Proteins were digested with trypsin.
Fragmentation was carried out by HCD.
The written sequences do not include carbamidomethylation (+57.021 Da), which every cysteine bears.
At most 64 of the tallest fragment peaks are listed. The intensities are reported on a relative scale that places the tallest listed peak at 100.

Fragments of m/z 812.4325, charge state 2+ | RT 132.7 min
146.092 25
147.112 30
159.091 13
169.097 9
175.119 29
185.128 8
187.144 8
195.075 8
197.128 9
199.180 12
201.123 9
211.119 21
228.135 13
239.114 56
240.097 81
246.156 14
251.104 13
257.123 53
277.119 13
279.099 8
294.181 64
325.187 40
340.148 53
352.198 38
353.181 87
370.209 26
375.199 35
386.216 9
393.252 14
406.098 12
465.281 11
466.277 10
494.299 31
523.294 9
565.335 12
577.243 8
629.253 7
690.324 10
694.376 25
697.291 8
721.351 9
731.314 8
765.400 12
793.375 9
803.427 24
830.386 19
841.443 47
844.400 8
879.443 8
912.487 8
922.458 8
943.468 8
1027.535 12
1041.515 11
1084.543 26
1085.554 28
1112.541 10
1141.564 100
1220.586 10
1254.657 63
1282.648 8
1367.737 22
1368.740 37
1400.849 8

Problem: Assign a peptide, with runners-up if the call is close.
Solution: QQILGGWFEATVFK
Posterior probability: 99%

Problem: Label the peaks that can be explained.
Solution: 147.112 y1 | 159.091 Imm-W | 201.123 internal TV | 228.135 internal LGG | 239.114 b2-H2O | 240.097 b2-NH3 | 257.123 b2 | 277.119 internal FE | 294.181 y2 | 352.198 b3-H2O | 353.181 b3-NH3 | 370.209 b3 | 393.252 y3 | 465.281 b4-H2O | 494.299 y4 | 523.294 b5-NH3 | 565.335 y5 | 694.376 y6 | 765.400 b7-H2O | 803.427 precursor-H2O++ | 841.443 y7 | 912.487 b8-H2O | 1027.535 y8 | 1041.515 b9-H2O | 1084.543 y9 | 1085.554 y9 M+1 | 1112.541 b10-H2O | 1141.564 y10 | 1254.657 y11 | 1367.737 y12 | 1368.740 y12 M+1

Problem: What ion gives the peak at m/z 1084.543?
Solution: That's y9 at m/z 1084.543, in other words the last 9 residues (GWFEATVFK), charge 1+.

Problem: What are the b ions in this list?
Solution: b2 and b3.

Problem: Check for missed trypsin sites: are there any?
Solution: No, none.

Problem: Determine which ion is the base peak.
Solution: m/z 1141.564 is assigned as y10, that is, the last 10 residues (GGWFEATVFK), charge 1+.